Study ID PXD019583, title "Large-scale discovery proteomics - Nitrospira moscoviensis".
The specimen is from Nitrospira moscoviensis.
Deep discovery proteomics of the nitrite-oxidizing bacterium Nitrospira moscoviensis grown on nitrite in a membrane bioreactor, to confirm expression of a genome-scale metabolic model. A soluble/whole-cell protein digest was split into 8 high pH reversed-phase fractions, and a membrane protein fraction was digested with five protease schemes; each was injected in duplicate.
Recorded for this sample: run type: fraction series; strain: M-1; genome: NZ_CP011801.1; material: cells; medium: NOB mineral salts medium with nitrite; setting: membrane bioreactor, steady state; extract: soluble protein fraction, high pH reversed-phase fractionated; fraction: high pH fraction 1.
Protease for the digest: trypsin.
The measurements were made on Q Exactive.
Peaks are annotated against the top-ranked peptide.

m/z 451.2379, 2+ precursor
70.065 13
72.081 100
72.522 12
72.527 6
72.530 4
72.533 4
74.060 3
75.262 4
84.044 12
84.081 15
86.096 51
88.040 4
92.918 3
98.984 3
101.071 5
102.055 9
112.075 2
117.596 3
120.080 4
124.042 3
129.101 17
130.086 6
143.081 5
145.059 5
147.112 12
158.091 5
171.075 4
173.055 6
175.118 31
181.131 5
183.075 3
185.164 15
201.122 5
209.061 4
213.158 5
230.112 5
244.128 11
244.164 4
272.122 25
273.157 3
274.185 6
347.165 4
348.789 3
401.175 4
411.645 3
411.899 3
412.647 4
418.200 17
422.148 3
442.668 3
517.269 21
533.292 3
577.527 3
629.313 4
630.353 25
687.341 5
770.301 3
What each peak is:
72.081 → immonium V
86.096 → immonium L/I
175.118 → y1
630.353 → y6
272.122 → b3
517.269 → y5
418.200 → y4
185.164 → internal VL-CO
244.128 → a3
173.055 → b2
213.158 → internal VL
158.091 → y1-NH3
145.059 → a2
88.040 → a1
401.175 → y4-NH3
347.165 → y3
Likeliest peptide: DGVLVAGDR (confident, 99%)
Modified residues: none; Monoisotopic mass: 900.4665 Da; Cleavages seen: 6 of 8; Protein match: Putative Proteasome, beta subunit (NITMOv2_0803, A0A0K2G8F0); Protein's organism: Nitrospira moscoviensis; Residues whose order the peaks leave open: D1-G2, G7-D8